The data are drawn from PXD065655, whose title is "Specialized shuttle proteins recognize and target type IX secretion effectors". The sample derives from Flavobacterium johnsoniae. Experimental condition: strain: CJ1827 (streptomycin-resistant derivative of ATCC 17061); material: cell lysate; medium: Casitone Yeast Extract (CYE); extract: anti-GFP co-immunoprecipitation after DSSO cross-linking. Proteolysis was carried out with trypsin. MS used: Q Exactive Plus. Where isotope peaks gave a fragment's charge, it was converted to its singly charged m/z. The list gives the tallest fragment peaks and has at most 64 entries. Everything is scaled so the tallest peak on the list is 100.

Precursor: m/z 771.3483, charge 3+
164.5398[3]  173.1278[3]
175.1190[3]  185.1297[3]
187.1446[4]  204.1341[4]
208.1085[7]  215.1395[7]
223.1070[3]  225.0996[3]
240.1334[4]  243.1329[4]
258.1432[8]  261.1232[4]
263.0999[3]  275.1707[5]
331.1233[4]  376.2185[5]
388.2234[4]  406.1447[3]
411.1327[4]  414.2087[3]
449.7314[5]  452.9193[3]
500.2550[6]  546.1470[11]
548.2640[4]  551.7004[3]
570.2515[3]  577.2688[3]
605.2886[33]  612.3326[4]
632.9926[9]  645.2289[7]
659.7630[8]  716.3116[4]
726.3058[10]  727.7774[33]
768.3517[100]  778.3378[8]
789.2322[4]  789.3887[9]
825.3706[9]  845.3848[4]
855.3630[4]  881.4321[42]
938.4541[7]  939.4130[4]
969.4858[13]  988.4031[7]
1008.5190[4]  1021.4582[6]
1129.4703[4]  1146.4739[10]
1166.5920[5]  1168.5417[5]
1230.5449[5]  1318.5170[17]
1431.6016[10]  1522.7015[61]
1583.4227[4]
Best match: LDHSEGSFDSAD(+57.02)LIYGGDTQK
Confidence: 90%
Modified residues: carbamidomethylation on D12
Chemical formula: C98H146N26O39
Theoretical neutral mass: 2311.0240 Da
Backbone bonds with an ion: 10 of 20
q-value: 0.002
Protein match: RagB/SusD domain protein (Fjoh_0404, A5FMX2)
Location: 189-209
Organism: Flavobacterium johnsoniae
Precursor neutral mass: 2311.023 Da
Peak annotations: y2 = 275.1707 | y3 = 376.2185 | y5 = 548.2640 | y6 = 605.2886 | y7 = 768.3517 | y8 = 881.4321 | b7 = 726.3058 | b9 = 988.4031 | b11 = 1146.4739 | b12 = 1318.5170 | b12^2 = 659.7630 | b13 = 1431.6016 | b13^2 = 716.3116 | y2-17 = 258.1432 | b8-18 = 855.3630 | int. HS = 225.0996 | int. FD = 263.0999 | int. SAD(+57.02) = 331.1233